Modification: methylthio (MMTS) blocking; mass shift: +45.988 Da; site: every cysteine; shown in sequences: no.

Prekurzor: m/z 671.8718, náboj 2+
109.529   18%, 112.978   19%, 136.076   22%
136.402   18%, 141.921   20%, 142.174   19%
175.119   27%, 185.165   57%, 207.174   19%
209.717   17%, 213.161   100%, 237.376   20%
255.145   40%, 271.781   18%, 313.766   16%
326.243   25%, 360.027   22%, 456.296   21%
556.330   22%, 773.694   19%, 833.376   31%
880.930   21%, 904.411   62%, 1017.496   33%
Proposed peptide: LVILANNCPALR
Estimated probability: 0.99
Calculated mass: 1341.7261 Da; Precursor mass error: +2.2 ppm; Intensity explained: 52%; Source protein: Large ribosomal subunit protein eL30 (Rpl30, P62889); Observed mass: 1341.729 Da; Residues whose order the peaks leave open: L1-V2, N6-C8, P9-L11
Marked peaks: y1 (175.12) | y4 (456.30) | y7 (833.38) | y8 (904.41) | y9 (1017.50) | b2 (213.16) | b3 (326.24) | a2 (185.17)

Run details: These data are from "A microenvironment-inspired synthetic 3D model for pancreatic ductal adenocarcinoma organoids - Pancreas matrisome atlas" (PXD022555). Source organism: Mus musculus. Recorded for this sample: strain: C57BL/6; material: pancreas; health: normal; extract: extracellular matrix proteins. Digestion: trypsin. Instrument = Q Exactive HF-X.